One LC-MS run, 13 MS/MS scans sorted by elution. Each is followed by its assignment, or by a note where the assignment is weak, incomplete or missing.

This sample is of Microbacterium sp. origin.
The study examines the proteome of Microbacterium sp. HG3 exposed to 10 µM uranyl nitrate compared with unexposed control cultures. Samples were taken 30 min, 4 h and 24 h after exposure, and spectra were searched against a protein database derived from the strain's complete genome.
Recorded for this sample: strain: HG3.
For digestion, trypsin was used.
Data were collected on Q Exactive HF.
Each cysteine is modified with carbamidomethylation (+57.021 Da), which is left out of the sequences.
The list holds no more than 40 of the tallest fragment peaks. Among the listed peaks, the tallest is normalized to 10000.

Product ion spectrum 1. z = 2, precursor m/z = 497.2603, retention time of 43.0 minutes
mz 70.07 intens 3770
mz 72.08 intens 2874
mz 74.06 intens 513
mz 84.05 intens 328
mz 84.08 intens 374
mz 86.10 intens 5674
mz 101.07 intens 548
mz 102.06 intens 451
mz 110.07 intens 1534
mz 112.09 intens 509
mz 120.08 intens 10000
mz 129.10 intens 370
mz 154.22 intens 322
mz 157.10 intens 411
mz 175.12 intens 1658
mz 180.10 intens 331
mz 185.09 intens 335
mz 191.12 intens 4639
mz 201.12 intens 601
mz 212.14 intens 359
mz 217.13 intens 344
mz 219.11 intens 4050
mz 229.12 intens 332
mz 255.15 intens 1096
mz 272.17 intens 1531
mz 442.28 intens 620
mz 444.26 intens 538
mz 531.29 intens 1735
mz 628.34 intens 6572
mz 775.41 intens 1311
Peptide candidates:
* AFFPSTAPR (secure)
Modified residues: none
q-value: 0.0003
Observed mass: 992.506 Da
Marked peaks:
mz,ion
120.08,F immonium
628.34,y6
191.12,a2
219.11,b2
70.07,P immonium
531.29,y5
175.12,y1
272.17,y2
775.41,y7
255.15,y2-NH3
444.26,y4
74.06,T immonium
112.09,R-NH3 immonium
157.10,internal PS-CO
185.09,internal PS

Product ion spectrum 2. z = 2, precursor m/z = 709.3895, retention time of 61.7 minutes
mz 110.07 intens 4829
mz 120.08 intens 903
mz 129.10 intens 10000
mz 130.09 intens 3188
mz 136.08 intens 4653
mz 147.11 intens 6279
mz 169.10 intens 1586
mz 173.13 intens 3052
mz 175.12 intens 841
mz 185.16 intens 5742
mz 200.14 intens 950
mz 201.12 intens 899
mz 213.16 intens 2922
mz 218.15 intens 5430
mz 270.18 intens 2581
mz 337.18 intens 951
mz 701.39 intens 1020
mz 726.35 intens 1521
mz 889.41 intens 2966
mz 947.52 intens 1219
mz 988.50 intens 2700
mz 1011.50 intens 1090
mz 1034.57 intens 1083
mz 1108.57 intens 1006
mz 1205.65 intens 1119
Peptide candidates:
* LVPPAAM[Oxidation]LEYVAK (probable)
Modified residues: oxidation on M7
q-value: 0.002
Observed mass: 1416.764 Da
Marked peaks:
mz,ion
129.10,y1-H2O
147.11,y1
185.16,a2
218.15,y2
136.08,Y immonium
130.09,y1-NH3
213.16,b2
169.10,internal PA
947.52,y9-CH4SO
1011.50,y9
1108.57,y10
200.14,y2-H2O
201.12,y2-NH3

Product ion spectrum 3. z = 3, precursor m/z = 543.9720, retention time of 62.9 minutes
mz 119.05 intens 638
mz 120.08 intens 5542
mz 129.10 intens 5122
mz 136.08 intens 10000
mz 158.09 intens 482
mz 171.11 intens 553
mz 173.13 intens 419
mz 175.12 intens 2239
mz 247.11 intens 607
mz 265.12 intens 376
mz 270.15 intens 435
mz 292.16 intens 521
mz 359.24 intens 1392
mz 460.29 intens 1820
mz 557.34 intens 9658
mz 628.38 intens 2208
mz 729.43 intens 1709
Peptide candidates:
* YKVSIFYTAPTAIR (secure)
Modified residues: none
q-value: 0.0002
Observed mass: 1628.894 Da
Marked peaks:
mz,ion
136.08,Y immonium
557.34,y5
120.08,F immonium
175.12,y1
628.38,y6
460.29,y4
729.43,y7
359.24,y3
247.11,internal YT-H2O
292.16,b2
158.09,y1-NH3
270.15,internal TAP
265.12,internal YT

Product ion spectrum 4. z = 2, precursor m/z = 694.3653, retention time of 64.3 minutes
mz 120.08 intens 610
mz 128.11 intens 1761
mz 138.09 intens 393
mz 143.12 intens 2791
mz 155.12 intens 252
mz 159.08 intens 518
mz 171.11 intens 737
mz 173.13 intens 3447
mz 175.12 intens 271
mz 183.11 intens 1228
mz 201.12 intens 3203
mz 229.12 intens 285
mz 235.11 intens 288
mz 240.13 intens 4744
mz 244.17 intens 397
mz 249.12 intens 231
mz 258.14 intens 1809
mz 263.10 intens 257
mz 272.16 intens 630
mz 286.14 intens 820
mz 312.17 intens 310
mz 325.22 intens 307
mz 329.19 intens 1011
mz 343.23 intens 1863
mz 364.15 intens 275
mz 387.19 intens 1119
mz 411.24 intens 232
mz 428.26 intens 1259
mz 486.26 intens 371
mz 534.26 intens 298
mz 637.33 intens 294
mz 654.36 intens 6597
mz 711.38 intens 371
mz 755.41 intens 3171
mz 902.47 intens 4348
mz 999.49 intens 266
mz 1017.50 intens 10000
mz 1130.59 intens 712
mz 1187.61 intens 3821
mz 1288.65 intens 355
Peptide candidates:
* VTGIDFTPEVGPR (secure)
Modified residues: none
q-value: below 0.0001
Observed mass: 1386.716 Da
Marked peaks:
mz,ion
1017.50,y9
654.36,y6
240.13,b3-H2O
902.47,y8
1187.61,y11
173.13,a2
201.12,b2
755.41,y7
143.12,internal GI-CO
258.14,b3
428.26,y4
183.11,b2-H2O
387.19,internal TGID
329.19,y3
286.14,internal GID
171.11,internal GI
1130.59,y10
272.16,internal TGI
120.08,F immonium
159.08,internal TG
486.26,b5
1288.65,y12
312.17,y3-NH3
637.33,y6-NH3
235.11,internal DF-CO
229.12,internal ID
364.15,internal DFT
175.12,y1
999.49,y9-H2O
263.10,internal DF
411.24,y4-NH3
249.12,internal FT

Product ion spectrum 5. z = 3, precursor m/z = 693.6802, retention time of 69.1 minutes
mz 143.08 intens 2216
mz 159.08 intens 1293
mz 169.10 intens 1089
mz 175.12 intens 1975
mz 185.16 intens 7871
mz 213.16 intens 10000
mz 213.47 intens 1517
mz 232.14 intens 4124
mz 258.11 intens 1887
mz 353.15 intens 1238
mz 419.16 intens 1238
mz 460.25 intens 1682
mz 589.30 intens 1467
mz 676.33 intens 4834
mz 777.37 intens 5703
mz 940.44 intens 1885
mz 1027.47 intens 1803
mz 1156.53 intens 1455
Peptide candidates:
* LVLPDGTVQESYTSEVEGR (secure)
Modified residues: none
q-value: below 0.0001
Observed mass: 2078.019 Da
Marked peaks:
mz,ion
213.16,b2
185.16,a2
777.37,y7
676.33,y6
232.14,y2
175.12,y1
258.11,internal QE
940.44,y8
1027.47,y9
460.25,y4
589.30,y5
159.08,internal GT

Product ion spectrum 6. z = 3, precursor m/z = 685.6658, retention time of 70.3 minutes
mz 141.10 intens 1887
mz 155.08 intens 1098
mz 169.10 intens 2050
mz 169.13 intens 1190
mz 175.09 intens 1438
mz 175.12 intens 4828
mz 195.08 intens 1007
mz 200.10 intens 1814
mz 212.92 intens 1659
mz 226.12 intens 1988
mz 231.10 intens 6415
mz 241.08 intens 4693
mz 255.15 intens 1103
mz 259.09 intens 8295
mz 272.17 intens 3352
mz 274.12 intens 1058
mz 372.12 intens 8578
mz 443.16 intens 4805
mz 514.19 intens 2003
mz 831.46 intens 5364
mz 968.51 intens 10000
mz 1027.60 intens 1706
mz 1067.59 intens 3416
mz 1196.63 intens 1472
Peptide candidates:
* EEMAAAGAQEVHFPALMPR (probable)
Modified residues: none
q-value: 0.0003
Observed mass: 2053.976 Da
Marked peaks:
mz,ion
968.51,y8
372.12,b3-H2O
259.09,b2
231.10,a2
831.46,y7
175.12,y1
443.16,b4-H2O
241.08,b2-H2O
272.17,y2
169.10,internal PA
514.19,b5-H2O
141.10,internal PA-CO
200.10,internal AQ
1196.63,y10
255.15,y2-NH3
274.12,internal MAA

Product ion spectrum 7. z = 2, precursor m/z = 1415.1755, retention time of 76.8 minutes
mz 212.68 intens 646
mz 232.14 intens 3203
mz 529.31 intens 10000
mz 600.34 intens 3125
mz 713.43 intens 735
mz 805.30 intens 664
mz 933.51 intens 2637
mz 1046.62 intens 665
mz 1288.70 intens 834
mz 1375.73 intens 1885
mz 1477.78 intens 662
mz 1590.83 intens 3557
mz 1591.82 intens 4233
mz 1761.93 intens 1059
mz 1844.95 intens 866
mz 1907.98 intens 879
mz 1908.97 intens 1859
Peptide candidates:
* AAYDDADTVM[Oxidation]AVNTSGGQIGYLAPTVGR (probable)
Modified residues: oxidation on M10
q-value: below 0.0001
Observed mass: 2828.336 Da
Marked peaks:
mz,ion
529.31,y5
1591.82,y16 M+1
1590.83,y16
232.14,y2
600.34,y6
933.51,y9
1375.73,y14
1907.98,y19
1288.70,y13
713.43,y7
1046.62,y10
805.30,b8-H2O

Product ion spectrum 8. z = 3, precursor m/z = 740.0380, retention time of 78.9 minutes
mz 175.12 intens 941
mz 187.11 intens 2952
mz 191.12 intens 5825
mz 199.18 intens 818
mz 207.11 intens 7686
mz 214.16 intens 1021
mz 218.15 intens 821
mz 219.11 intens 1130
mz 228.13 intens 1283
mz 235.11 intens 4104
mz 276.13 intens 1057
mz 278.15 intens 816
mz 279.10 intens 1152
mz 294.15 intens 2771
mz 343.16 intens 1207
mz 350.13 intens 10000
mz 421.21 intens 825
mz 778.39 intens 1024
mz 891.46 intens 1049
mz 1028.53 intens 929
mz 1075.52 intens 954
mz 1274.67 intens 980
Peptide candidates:
* AYDVQIMGGAALHLGNIAEM[Oxidation]K (probable)
Modified residues: oxidation on M20
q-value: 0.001
Observed mass: 2217.092 Da
Marked peaks:
mz,ion
350.13,b3
207.11,a2
235.11,b2
294.15,y2
228.13,internal VQ
343.16,internal DVQ
279.10,internal YD
891.46,y8

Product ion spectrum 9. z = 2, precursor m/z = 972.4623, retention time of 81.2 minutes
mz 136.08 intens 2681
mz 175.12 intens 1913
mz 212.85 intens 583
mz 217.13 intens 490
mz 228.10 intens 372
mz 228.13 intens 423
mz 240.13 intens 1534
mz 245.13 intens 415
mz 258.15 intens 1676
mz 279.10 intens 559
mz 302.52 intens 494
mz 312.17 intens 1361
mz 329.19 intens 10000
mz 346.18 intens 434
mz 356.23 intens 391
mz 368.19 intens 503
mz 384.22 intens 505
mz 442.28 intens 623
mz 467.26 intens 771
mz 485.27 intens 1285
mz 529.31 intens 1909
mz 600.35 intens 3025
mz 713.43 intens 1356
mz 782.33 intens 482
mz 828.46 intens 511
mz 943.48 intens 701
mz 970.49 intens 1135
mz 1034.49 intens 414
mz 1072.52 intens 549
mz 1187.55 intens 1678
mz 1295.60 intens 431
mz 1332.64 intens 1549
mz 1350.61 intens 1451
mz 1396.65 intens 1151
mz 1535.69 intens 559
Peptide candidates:
* YDLGVTGGFGADGAM[Oxidation]ELVR (probable)
Modified residues: oxidation on M15
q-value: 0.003
Observed mass: 1942.910 Da
Marked peaks:
mz,ion
136.08,Y immonium
175.12,y1
1396.65,y14
970.49,y10-CH4SO
279.10,b2
1295.60,y13
1034.49,y10
Likely co-fragmented peptide: EKGAVPFTYTGDLGQYDEDDIASIPGR/3 at m/z 972.13, with b2 258.15, y3 329.19, y4 442.28, b5 485.27, y5 529.31, y6 600.35, y7 713.43, y8 828.46, y9 943.48, y10 1072.52, y11 1187.55, y12 1350.61, y14 1535.69

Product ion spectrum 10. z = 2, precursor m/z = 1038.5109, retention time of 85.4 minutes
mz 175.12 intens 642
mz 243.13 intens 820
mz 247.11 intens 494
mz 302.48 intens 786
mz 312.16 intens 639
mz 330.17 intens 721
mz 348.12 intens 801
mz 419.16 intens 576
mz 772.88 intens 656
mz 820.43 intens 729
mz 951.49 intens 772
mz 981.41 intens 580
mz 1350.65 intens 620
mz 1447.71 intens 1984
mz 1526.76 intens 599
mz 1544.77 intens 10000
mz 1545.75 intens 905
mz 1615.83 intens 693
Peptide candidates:
* LSEMAPPSSIQDAWSSTLR (probable)
Modified residues: none
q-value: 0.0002
Observed mass: 2075.007 Da
Marked peaks:
mz,ion
1544.77,y14
1447.71,y13
348.12,internal SEM
820.43,y7
330.17,b3
1615.83,y15
772.88,y14++
175.12,y1
312.16,b3-H2O
1350.65,y12
1526.76,y14-H2O

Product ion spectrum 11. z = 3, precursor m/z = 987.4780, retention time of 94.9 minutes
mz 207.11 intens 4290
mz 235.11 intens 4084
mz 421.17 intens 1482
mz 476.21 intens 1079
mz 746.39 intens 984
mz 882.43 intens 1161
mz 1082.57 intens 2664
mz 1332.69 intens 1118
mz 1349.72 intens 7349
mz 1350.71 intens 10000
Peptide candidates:
* AYADMLAEQFDDAGIPAVSLHGDLNQAK (uncertain)
Observed mass: 2959.412 Da
Marked peaks:
mz,ion
1350.71,y13 M+1
1349.72,y13
207.11,a2
235.11,b2
421.17,b4
1332.69,y13-NH3

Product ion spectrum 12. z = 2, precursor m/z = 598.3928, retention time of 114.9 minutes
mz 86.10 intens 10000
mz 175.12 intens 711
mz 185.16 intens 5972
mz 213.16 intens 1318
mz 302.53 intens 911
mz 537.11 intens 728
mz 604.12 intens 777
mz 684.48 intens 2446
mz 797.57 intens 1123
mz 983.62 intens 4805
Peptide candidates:
* LVDALALLLVR (probable)
Modified residues: none
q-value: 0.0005
Observed mass: 1194.771 Da
Marked peaks:
mz,ion
86.10,L/I immonium
185.16,a2
983.62,y9
684.48,y6
213.16,b2
797.57,y7
175.12,y1

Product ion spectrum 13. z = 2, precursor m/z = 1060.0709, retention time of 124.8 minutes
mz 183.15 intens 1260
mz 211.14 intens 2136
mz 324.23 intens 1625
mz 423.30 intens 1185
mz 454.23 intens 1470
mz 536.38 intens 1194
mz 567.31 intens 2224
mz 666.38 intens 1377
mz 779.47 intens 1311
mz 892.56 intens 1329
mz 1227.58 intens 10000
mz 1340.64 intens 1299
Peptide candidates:
* GADPLIVLIPGVGMFSYGANK (probable)
Modified residues: none
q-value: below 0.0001
Observed mass: 2118.127 Da
Marked peaks:
mz,ion
1227.58,y12
567.31,b6
211.14,internal PL
324.23,internal PLI
454.23,b5
666.38,b7
892.56,b9
779.47,b8
183.15,internal PL-CO